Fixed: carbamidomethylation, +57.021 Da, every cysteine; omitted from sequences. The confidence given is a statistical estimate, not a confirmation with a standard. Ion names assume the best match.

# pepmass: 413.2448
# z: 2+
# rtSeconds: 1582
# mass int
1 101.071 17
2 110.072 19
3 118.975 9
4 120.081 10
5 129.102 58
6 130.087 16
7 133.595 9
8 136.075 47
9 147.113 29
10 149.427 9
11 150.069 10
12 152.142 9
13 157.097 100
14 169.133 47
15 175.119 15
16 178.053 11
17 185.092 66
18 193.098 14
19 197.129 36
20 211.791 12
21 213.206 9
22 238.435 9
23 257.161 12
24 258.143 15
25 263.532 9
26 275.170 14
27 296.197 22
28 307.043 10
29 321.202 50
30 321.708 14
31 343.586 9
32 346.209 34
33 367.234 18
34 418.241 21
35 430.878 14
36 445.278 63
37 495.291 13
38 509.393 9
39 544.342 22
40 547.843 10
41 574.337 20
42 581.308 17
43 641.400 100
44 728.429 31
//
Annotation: 101.071 -> imm. Q, 129.102 -> y(1)-H2O, 130.087 -> y(1)-NH3, 147.113 -> y(1), 157.097 -> a(2), 169.133 -> int. PV-CO, 185.092 -> b(2), 197.129 -> int. PV, 257.161 -> y(2)-H2O, 258.143 -> y(2)-NH3, 275.170 -> y(2), 296.197 -> int. PVV, 321.202 -> y(6)^2, 346.209 -> y(3), 367.234 -> int. PVVA, 445.278 -> y(4), 495.291 -> int. PVVAQ, 544.342 -> y(5), 641.400 -> y(6), 728.429 -> y(7)
Candidates:
1. PSPVVAQK | 99%
Bonds covered: 7 of 7; Peptide ends: one end was not made by the enzyme; Residues whose order the peaks leave open: none

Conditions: Digestion enzyme: trypsin. Instrument: Q Exactive; fragmentation: HCD.